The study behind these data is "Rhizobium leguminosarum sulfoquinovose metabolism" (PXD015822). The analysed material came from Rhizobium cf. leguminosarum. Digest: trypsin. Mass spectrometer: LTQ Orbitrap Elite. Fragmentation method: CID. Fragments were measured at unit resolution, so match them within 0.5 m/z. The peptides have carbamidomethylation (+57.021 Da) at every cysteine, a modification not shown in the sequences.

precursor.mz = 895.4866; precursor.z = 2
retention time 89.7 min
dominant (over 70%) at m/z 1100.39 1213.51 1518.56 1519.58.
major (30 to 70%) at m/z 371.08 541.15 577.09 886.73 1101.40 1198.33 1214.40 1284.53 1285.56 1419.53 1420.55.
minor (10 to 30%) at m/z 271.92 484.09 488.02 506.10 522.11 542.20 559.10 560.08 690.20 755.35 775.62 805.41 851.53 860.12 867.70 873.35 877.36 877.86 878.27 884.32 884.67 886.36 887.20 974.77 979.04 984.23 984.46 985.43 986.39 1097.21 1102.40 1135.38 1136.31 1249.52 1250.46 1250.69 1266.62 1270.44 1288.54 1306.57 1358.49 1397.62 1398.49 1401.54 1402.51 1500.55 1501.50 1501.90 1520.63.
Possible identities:
1. YTGAIAIDTETLGLVPR (99%)
Molecular formula: C80H132N20O26 | Precursor error: -2.0 ppm | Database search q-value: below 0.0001 | Precursor neutral mass: 1788.959 Da
Fragment assignments: 271.92 (y2), 371.08 (y3), 484.09 (y4), 541.15 (y5), 755.35 (y7), 884.32 (y8), 985.43 (y9), 1100.39 (y10), 1213.51 (y11), 1284.53 (y12), 1397.62 (y13), 506.10 (b5), 577.09 (b6), 690.20 (b7), 1136.31 (b11), 1249.52 (b12), 1306.57 (b13), 1419.53 (b14), 1518.56 (b15), 488.02 (b5-H2O), 559.10 (b6-H2O), 1288.54 (b13-H2O), 1401.54 (b14-H2O), 1500.55 (b15-H2O), 878.27 (a9), 886.73 (precursor-H2O 2+), 542.20 (y5 isotope), 986.39 (y9 isotope), 1101.40 (y10 isotope), 1214.40 (y11 isotope), 1250.46 (b12 isotope), 1285.56 (y12 isotope), 1398.49 (y13 isotope), 1420.55 (b14 isotope), 1501.50 (b15-H2O isotope), 1519.58 (b15 isotope)